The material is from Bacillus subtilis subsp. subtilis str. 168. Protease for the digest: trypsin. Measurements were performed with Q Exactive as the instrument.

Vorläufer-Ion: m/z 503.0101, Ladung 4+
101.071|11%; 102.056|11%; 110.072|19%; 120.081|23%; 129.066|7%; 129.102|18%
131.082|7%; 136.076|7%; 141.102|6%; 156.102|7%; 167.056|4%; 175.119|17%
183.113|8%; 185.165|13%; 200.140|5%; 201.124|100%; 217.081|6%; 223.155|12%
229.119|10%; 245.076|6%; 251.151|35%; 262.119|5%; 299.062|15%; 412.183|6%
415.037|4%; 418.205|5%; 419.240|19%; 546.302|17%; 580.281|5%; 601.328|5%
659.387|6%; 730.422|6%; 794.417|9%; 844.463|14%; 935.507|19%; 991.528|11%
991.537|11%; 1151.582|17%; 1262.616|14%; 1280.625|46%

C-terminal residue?
R, that is, arginine.

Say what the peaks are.
y1 175.119, y3 418.205, y4 546.302, y5 659.387, y6 730.422, y7 844.463, y8 991.528, b2 251.151, b4 419.240, a2 223.155, internal-PAQD 412.183, immonium Q 101.071, immonium E 102.056, immonium H 110.072, immonium F 120.081

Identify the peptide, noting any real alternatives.
HLPAQDEQVFNAIKNER
Chance of being right: 99%
Alternatives: none in contention

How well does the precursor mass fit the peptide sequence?
The m/z should be 503.0104 in theory, so the error is -0.7 ppm.

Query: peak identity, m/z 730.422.
At m/z 730.422: y6, corresponding to the last 6 residues (AIKNER), charge 1+.

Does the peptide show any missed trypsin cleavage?
The sequence shows 1: after K14.